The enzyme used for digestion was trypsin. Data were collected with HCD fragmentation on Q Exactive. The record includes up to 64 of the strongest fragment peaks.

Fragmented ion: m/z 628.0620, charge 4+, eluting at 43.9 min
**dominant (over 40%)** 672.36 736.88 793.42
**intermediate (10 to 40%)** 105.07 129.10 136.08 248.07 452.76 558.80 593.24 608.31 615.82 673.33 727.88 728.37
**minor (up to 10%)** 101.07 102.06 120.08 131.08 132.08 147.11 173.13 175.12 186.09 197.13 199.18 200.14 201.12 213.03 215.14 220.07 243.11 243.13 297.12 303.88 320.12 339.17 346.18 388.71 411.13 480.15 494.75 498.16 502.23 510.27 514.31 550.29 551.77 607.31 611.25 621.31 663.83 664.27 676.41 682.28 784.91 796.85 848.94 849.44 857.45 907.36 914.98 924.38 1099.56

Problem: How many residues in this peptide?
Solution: Number of residues: 21.

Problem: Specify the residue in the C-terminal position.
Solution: Residue: lysine (K).

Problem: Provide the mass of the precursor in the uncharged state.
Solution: By the relation M = (m/z − 1.00728) × 4, M is 2508.219 Da.

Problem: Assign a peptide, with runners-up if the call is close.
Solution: SC[+57.0215]YSLANQLELNPDFSRPNRK
Probability correct: 0.99

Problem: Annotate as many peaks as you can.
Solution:
ion	m/z
y1	147.11
y4	514.31
y7^2	452.76
y8^2	510.27
y9^2	558.80
y10^2	615.82
y11^2	672.36
y12^2	736.88
y13^2	793.42
y14^2	857.45
b2	248.07
b3	411.13
b4	498.16
b5	611.25
b6	682.28
b8	924.38
y1-H2O	129.10
y9-NH3	1099.56
y9-NH3^2	550.29
y10-NH3^2	607.31
y12-H2O^2	727.88
y12-NH3^2	728.37
y13-NH3^2	784.91
y14-NH3^2	848.94
b4-H2O	480.15
b5-H2O	593.24
b6-H2O	664.27
b8-NH3	907.36
a2	220.07
internal SL-CO	173.13
internal AN	186.09
internal SL	201.12
internal LE-CO	215.14
internal NQ	243.11
internal LE	243.13
imm(Q)	101.07
imm(E)	102.06
imm(F)	120.08
imm(Y)	136.08
y14-NH3^2 M+1	849.44